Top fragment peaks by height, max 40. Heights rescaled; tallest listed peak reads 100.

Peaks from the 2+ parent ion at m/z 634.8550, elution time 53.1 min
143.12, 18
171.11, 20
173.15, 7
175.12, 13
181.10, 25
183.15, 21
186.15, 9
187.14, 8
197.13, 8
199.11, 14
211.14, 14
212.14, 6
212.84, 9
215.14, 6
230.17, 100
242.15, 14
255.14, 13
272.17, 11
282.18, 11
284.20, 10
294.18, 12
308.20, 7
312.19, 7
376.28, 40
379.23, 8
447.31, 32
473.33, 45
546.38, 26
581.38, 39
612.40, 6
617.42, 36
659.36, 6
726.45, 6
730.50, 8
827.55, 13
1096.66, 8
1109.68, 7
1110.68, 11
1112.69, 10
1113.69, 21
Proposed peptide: DNDPPIAVAK[TMT6plex]
Confidence: 99%
Other possibilities: none
Modifications: a TMT 6/10/11-plex tag on K10
Molecular formula: C53[13C]4H94N13[15N]O18
Calculated monoisotopic mass: 1267.6975 Da
Precursor error: -1.6 ppm
Bond coverage: 6 of 9
Taxon: Mus musculus
Measured neutral mass: 1267.695 Da
Residues the ladder does not order: D1-P4
Fragment ions: cleaved tag at 230.17, int. AVA at 242.15, int. PIA at 282.18, int. IAV at 284.20, int. PPI at 308.20, y1 at 376.28, int. PPIA at 379.23, y2 at 447.31, y3 at 546.38, y4 at 617.42, y5 at 730.50, y6 at 827.55

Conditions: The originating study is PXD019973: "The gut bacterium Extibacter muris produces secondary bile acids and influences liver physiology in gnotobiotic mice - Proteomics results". This sample is of Mus musculus origin. Sample details: material: liver. The digestion used trypsin. Note that the instrument was Q Exactive HF.